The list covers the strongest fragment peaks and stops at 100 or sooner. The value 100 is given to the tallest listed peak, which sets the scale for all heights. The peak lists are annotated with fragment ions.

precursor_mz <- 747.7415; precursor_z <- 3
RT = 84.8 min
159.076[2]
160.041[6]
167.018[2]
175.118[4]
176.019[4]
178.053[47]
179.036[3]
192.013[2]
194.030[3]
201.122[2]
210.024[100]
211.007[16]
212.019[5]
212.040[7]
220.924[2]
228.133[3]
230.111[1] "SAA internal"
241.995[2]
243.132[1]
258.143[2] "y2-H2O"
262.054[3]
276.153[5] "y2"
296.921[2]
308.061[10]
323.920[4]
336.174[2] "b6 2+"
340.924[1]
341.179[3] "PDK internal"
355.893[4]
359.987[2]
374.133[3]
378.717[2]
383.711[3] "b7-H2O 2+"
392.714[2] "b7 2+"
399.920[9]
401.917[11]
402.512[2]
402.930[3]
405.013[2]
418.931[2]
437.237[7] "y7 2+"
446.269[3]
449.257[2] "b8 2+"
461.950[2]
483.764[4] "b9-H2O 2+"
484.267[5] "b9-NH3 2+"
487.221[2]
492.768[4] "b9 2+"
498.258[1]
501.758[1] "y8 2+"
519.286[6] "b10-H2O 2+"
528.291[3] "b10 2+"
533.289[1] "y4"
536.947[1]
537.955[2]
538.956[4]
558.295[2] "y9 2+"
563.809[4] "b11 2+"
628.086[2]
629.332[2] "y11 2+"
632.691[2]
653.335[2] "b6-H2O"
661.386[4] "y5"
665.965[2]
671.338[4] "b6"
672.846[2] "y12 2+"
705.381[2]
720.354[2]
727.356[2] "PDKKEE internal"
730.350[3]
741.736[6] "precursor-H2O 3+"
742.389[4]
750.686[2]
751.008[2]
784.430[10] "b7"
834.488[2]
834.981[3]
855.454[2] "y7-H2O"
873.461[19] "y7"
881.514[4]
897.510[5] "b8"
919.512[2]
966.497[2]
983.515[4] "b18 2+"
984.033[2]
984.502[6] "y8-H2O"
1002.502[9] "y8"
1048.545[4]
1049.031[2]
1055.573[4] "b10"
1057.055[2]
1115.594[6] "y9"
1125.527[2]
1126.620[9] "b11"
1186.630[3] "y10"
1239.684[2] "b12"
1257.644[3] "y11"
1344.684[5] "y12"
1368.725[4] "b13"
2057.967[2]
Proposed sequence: VREAQSLISAAIEPDKKEEK [firm]
Modified residues: none
Elemental formula: C96H165N27O34
Precursor mass error: +0.6 ppm
Bond coverage: 11 of 19

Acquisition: Species in the dataset: Homo sapiens and Mus musculus. The sample was digested using trypsin. Data acquired on Q Exactive.